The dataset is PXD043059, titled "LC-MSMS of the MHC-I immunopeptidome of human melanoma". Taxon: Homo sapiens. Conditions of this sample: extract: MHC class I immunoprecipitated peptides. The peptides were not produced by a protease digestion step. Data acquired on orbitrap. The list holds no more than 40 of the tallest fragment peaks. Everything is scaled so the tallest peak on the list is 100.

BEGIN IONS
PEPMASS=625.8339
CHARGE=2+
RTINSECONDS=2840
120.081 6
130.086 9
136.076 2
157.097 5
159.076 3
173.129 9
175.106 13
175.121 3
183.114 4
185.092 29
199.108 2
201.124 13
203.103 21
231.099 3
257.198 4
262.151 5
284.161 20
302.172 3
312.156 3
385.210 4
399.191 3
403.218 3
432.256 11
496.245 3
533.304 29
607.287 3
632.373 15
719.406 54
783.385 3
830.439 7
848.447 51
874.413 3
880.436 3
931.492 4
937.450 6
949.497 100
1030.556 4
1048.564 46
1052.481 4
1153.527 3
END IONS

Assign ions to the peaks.
- 175.121: y1
- 262.151: y2
- 432.256: y4
- 533.304: y5
- 632.373: y6
- 719.406: y7
- 848.447: y8
- 949.497: y9
- 1048.564: y10
- 203.103: b2
- 302.172: b3
- 403.218: b4
- 830.439: y8-H2O
- 931.492: y9-H2O
- 1030.556: y10-H2O
- 185.092: b2-H2O
- 284.161: b3-H2O
- 385.210: b4-H2O
- 175.106: a2
- 159.076: int(TG)
- 173.129: int(TV-CO)
- 183.114: int(TV-H2O)
- 201.124: int(TV)
- 231.099: int(TE)

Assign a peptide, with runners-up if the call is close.
1. TTVTESVTGISR (high)

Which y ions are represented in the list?
y1, y2, y4, y5, y6, y7, y8, y9 and y10.